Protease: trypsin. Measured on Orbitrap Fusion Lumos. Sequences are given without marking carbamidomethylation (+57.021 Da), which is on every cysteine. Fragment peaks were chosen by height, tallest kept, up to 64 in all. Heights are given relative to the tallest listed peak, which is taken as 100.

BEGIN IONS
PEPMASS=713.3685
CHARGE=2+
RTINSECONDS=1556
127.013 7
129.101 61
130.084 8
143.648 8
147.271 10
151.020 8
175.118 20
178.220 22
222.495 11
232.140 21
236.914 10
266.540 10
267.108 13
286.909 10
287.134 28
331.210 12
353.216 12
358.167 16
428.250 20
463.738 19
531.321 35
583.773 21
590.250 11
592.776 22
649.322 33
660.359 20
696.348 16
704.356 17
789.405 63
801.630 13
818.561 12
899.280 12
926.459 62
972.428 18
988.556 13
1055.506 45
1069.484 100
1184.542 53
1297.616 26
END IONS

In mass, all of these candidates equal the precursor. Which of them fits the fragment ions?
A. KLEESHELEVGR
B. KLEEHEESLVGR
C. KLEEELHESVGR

Answer: B
Count the b and y ions that match: 10 for A, 13 for B and 10 for C.

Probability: 0.99
Ions assigned: y7 (789.405) | y8 (926.459) | y10 (1184.542) | y9 (1055.506) | y5 (531.321) | y11²⁺ (649.322) | y11 (1297.616) | y10²⁺ (592.776) | y10-H2O²⁺ (583.773) | y2 (232.140) | y1 (175.118) | y6 (660.359) | y8²⁺ (463.738) | precursor-H2O²⁺ (704.356) | EH internal (267.108) | y3 (331.210) | b3-H2O (353.216)